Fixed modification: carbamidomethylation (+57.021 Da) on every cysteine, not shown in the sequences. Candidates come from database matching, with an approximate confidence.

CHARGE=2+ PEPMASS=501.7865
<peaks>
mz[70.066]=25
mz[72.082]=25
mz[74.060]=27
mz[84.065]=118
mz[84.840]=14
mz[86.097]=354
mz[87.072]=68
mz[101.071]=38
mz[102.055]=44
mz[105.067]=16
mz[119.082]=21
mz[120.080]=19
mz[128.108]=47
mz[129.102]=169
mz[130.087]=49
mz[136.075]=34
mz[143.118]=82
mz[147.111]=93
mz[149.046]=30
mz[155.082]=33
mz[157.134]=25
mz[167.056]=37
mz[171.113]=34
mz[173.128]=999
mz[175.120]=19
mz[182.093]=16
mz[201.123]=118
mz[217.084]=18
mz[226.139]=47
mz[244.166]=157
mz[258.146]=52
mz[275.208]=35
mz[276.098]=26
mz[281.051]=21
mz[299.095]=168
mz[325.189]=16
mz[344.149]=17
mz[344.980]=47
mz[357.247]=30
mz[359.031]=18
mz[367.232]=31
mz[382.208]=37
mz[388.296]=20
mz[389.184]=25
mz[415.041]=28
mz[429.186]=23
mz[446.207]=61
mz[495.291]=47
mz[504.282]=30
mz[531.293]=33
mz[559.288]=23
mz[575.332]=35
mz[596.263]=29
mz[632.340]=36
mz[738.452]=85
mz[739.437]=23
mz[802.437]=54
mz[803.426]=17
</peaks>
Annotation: 147.111: y1; 244.166: y2; 357.247: y3; 504.282: y4; 632.340: y5; 802.437: y7; 201.123: b2; 258.146: b3; 129.102: y1-H2O; 130.087: y1-NH3; 738.452: y7-CH4SO; 173.128: a2; 143.118: int. IG-CO; 171.113: int. IG; 276.098: int. QM[Oxidation]; 389.184: int. LQM[Oxidation]; 446.207: int. GLQM[Oxidation]; 70.066: imm(P); 86.097: imm(L/I); 101.071: imm(Q)
Matches:
1. SIGLQM[Oxidation]LPK: 99%
Modifications: oxidation on M6 | Chemical formula: C44H79N11O13S | Mass error: +0.5 ppm | Matched intensity: 65% | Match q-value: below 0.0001 | Species: Streptococcus pneumoniae | Stretches of unproven order: S1-I2

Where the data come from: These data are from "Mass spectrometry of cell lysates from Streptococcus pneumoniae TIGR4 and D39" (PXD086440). The study's record names Streptococcus pneumoniae TIGR4 and Streptococcus pneumoniae D39. Filtered lysates separated on Superdex 75 SEC; fractions 4-5 concentrated (10 kDa cutoff), run on 12% SDS-PAGE, Coomassie-stained bands excised and trypsin-digested; LC-MS/MS on Q Exactive HF. Experimental condition: strain: TIGR4; genotype: wild type; material: cell lysate; extract: size-exclusion fractions 4-5, >10 kDa, SDS-PAGE band. Proteins were cut into peptides with trypsin. MS instrument: Q Exactive HF.